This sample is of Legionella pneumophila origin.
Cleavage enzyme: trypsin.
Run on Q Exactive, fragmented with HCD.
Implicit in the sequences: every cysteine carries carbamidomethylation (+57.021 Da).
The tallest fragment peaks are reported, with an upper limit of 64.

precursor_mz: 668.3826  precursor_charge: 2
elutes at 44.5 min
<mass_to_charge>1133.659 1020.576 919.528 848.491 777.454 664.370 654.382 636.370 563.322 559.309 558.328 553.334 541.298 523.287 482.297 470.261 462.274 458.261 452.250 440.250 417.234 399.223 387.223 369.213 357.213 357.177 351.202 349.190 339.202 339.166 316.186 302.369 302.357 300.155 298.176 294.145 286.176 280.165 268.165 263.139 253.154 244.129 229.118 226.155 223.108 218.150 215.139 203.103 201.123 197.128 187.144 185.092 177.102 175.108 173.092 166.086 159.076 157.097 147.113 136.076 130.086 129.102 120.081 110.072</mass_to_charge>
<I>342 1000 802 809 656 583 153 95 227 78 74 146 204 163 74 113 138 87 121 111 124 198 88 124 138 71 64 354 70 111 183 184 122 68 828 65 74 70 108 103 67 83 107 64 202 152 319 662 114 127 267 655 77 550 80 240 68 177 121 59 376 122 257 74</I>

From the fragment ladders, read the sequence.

Precursor: m/z 668.3826; charge: 2+; neutral mass: 1334.751 Da.

y ions read from the C-terminal end; the starting point is water plus a proton (19.018):
y1 147.113: +128.095 = K
y2 218.150: +71.037 = A
y3 349.190: +131.040 = M
y4 462.274: +113.084 = L/I
y5 563.322: +101.048 = T
y6 664.370: +101.048 = T
y7 777.454: +113.084 = L/I
y8 848.491: +71.037 = A
y9 919.528: +71.037 = A
y10 1020.576: +101.048 = T
y11 1133.659: +113.083 = L/I
From: last y ion; to: whole peptide (MH+); difference: 202.10 = maybe T + T

b-ion ladder, read starting at the N-terminus, from a single proton (1.007):
b2 203.103: +202.096 = a gap that fits A + M, or T + T (order open)
b3 316.186: +113.083 = L/I
b4 417.234: +101.048 = T
b6 559.309: +142.075 = maybe A + A

These steps get as far as [202.096 Da]LTAALTTLMAK, leaving the gaps open. L stands for leucine or isoleucine, which have the same mass.

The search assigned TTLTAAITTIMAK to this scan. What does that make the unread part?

- TT: calculated 202.095, observed 202.096
Its calculated mass is 1334.748 Da, and the precursor gives 1334.751.

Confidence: very high
Peak annotations: 129.102: y(1)-H2O | 130.086: y(1)-NH3 | 147.113: y(1) | 173.092: internal TA | 175.108: a(2) | 185.092: b(2)-H2O | 187.144: internal TL-CO | 197.128: internal TL-H2O | 201.123: y(2)-NH3 | 203.103: b(2) | 215.139: internal TL | 218.150: y(2) | 244.129: internal TAA | 268.165: internal LTA-H2O | 286.176: internal LTA | 298.176: b(3)-H2O | 316.186: b(3) | 349.190: y(3) | 357.213: internal LTAA | 387.223: internal TLTA | 399.223: b(4)-H2O | 417.234: b(4) | 462.274: y(4) | 470.261: b(5)-H2O | 541.298: b(6)-H2O | 558.328: y(11)-H2O(2+) | 559.309: b(6) | 563.322: y(5) | 654.382: b(7)-H2O | 664.370: y(6) | 777.454: y(7) | 848.491: y(8) | 919.528: y(9) | 1020.576: y(10) | 1133.659: y(11)